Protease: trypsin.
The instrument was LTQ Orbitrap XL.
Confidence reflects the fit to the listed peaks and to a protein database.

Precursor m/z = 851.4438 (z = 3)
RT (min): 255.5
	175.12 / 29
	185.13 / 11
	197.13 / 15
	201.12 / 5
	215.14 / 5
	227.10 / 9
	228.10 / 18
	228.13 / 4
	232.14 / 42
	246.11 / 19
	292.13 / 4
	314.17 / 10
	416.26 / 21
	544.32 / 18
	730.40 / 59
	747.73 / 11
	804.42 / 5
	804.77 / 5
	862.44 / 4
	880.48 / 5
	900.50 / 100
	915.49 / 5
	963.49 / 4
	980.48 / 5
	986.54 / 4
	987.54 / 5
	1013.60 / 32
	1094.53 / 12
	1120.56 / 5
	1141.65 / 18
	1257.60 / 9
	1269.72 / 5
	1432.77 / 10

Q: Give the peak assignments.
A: 175.12 -> y1+, 232.14 -> y2+, 416.26 -> y4+, 544.32 -> y5+, 730.40 -> y6+, 900.50 -> y8+, 1013.60 -> y9+, 1141.65 -> y10+, 1269.72 -> y11+, 1432.77 -> y12+, 246.11 -> b3+, 1120.56 -> b11+, 228.10 -> b3-H2O+, 185.13 -> int. AL, 201.12 -> int. LS

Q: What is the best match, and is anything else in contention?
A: SSALSFGTQQIYQQLGLWQAIGR
Confidence in the match: high

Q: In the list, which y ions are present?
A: y1, y2, y4, y5, y6, y8, y9, y10, y11 and y12.

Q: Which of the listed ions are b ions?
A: b3 and b11.

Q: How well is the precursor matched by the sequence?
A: The calculated m/z comes out at 851.4467, for an error of -3.4 ppm.

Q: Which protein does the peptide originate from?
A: 2-octaprenyl-6-methoxyphenyl hydroxylase (ubiH, Q88CI2), residues 53 to 75.